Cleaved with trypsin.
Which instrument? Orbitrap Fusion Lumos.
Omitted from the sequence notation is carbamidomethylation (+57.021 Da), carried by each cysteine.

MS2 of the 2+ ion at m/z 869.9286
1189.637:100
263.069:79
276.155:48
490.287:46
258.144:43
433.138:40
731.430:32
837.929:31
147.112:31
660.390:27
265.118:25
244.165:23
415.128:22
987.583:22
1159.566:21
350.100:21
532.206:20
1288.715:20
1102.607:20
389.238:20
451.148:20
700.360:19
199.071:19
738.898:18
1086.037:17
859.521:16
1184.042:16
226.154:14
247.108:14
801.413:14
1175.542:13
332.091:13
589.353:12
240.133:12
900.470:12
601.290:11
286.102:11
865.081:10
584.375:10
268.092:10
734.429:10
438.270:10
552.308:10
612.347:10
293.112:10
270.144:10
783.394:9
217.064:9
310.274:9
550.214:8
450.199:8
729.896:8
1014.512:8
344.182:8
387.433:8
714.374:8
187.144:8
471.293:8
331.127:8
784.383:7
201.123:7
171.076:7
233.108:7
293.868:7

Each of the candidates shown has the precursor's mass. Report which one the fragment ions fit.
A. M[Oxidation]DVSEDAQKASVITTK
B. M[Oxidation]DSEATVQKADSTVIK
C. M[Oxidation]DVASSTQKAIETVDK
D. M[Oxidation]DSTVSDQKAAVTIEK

Candidate D: M[Oxidation]DSTVSDQKAAVTIEK. The b and y ion matches total 3 for A, 4 for B, 3 for C and 17 for D.

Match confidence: confident
Peak assignments: y1 (147.112); y2 (276.155); y3 (389.238); y4 (490.287); y5 (589.353); y6 (660.390); y7 (731.430); y8 (859.521); y9 (987.583); y10 (1102.607); y11 (1189.637); y12 (1288.715); y14^2+ (738.898); b2 (263.069); b3 (350.100); b4 (451.148); b5 (550.214); y2-18 (258.144); y14-18^2+ (729.896); b2-64 (199.071); b3-64 (286.102); b3-18 (332.091); b4-18 (433.138); b5-18 (532.206); precursor-64^2+ (837.929); int. TV (201.123); int. SDQ (331.127); int. TIE (344.182)